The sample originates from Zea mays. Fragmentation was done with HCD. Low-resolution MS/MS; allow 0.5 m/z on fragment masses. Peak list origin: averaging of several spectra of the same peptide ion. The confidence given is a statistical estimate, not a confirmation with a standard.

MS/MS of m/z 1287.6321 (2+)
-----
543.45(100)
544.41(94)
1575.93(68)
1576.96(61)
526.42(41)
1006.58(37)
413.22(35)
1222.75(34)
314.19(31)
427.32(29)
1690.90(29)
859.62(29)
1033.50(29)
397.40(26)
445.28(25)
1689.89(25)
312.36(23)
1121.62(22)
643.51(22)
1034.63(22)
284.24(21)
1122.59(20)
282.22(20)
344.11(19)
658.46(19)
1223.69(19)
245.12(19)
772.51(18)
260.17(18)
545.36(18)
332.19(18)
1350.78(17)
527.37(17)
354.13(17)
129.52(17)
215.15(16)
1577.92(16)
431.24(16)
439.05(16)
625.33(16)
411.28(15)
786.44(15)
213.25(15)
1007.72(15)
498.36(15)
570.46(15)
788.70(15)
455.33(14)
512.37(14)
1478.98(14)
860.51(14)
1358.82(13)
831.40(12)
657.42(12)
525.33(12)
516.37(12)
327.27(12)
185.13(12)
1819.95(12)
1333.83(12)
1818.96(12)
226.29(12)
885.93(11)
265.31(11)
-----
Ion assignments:
y2 260.17
y5 543.45
y6 658.46
y7 772.51
y8 859.62
y9 1006.58
y10 1121.62
y11 1222.75
y12 1350.78
y13 1478.98
y14 1575.93
y14²⁺ 788.70
y15 1689.89
y16 1818.96
b2 215.15
b3 344.11
b4 431.24
b6 643.51
y5-H2O 525.33
b4-H2O 413.22
b6-H2O 625.33
a5 516.37
b5-H2O or y5-NH3 526.42
y8 13C 860.51
y9 13C 1007.72
y11 13C 1223.69
y14 13C 1576.96
y15 13C 1690.90
y16 13C 1819.95
Top candidate: VDESIVLENPQQTDFSNDPSVLK (0.99)
PTMs: none; Theoretical neutral mass: 2573.2497 Da; Share of listed intensity explained: 53%; Bond coverage: 17 of 22